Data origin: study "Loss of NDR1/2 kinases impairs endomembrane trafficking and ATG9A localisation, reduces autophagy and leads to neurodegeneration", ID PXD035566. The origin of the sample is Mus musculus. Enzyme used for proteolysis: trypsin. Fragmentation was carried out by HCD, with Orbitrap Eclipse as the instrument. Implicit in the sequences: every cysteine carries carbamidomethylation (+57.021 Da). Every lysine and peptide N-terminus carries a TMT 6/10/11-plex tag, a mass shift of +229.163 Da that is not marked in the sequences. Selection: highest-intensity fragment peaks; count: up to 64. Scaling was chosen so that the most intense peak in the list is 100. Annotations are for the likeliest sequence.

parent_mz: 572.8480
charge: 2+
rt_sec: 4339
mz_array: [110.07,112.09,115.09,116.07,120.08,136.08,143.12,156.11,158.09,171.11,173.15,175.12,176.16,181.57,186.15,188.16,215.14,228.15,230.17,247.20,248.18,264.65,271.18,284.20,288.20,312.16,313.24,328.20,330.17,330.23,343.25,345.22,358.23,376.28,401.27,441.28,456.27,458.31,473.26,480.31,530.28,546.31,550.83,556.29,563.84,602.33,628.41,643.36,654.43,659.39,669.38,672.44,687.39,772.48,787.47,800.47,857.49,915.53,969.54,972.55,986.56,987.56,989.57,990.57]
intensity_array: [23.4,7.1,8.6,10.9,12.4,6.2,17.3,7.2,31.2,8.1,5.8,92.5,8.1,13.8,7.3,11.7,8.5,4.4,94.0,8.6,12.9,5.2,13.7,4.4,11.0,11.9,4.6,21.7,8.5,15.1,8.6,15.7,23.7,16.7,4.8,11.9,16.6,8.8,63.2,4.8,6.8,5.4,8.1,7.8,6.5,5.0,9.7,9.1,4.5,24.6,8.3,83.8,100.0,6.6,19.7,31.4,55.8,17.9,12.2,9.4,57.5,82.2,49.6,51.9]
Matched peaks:
175.12: y1+ +R
288.20: y2+ +L
345.22: y3+ +G
458.31: y4+ +I
672.44: y6+ +TL
787.47: y7+ +D
358.23: b1+ +Q
473.26: b2+ +D
687.39: b4+ +TL
800.47: b5+ +I
857.49: b6+ +G
158.09: y1-NH3+
271.18: y2-NH3+
328.20: y3-NH3+
441.28: y4-NH3+
654.43: y6-H2O+
556.29: b3-H2O+
669.38: b4-H2O+
330.23: a1+
546.31: a3+
659.39: a4+
772.48: a5+
563.84: precursor-H2O++
143.12: internal IG-CO
171.11: internal IG
215.14: internal TL
284.20: internal LIG
312.16: internal DTL-H2O
330.17: internal DTL
112.09: Imm-R-NH3
230.17: intact tag
Best match: QDTLIGLR (confident, 99%)
Molecular formula: C47[13C]4H90N13[15N]O15; Calculated mass: 1143.6815 Da; Mass error: -0.0 ppm; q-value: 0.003; Protein match: RUN and FYVE domain-containing protein 2 (Rufy2, Q8R4C2); Observed mass: 1143.681 Da; Stretches of unproven order: T3-L4